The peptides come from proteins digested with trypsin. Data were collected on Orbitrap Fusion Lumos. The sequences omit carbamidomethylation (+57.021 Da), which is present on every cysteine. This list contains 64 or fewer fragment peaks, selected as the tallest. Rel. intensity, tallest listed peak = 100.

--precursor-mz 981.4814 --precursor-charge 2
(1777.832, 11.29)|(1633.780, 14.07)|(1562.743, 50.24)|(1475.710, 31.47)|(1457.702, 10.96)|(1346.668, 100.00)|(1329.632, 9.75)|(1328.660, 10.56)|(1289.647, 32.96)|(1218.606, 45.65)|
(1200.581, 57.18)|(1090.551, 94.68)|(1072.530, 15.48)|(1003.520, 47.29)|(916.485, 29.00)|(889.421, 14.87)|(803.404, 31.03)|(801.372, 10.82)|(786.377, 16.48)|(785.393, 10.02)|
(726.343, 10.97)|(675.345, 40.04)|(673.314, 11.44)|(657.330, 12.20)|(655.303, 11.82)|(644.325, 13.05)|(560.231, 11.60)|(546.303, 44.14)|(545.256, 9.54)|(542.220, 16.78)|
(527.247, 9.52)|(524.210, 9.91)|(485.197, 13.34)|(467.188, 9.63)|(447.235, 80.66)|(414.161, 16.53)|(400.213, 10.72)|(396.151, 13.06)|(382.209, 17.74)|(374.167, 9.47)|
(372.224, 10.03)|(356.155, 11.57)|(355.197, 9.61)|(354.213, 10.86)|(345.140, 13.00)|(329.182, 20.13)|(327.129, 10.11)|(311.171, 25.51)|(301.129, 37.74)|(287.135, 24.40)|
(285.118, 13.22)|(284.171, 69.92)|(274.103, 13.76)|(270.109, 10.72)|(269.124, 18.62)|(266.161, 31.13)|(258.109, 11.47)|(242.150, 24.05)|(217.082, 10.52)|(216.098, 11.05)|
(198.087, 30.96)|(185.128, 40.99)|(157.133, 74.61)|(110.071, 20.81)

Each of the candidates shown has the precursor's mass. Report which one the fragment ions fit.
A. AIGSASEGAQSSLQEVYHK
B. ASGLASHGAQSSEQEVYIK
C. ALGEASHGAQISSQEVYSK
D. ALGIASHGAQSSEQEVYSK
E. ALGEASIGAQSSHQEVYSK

A

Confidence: 99%
Annotation: 284.17 is y(2), 447.24 is y(3), 546.30 is y(4), 675.35 is y(5), 803.40 is y(6), 916.49 is y(7), 1003.52 is y(8), 1090.55 is y(9), 1218.61 is y(10), 1289.65 is y(11), 1346.67 is y(12), 1475.71 is y(13), 1562.74 is y(14), 1633.78 is y(15), 1777.83 is y(17), 889.42 is y(17)^2, 185.13 is b(2), 242.15 is b(3), 329.18 is b(4), 673.31 is b(8), 266.16 is y(2)-18, 657.33 is y(5)-18, 785.39 is y(6)-18, 786.38 is y(6)-17, 1328.66 is y(12)-18, 1329.63 is y(12)-17, 1457.70 is y(13)-18, 311.17 is b(4)-18, 382.21 is b(5)-18, 655.30 is b(8)-18, 726.34 is b(9)-18, 157.13 is a(2), 198.09 is internal QS-18, 216.10 is internal QS, 217.08 is internal SE, 258.11 is internal QE, 269.12 is internal AQS-18, 274.10 is internal SEG, 287.14 is internal AQS, 301.13 is internal YH, 345.14 is internal ASEG, 374.17 is internal AQSS, 110.07 is imm. H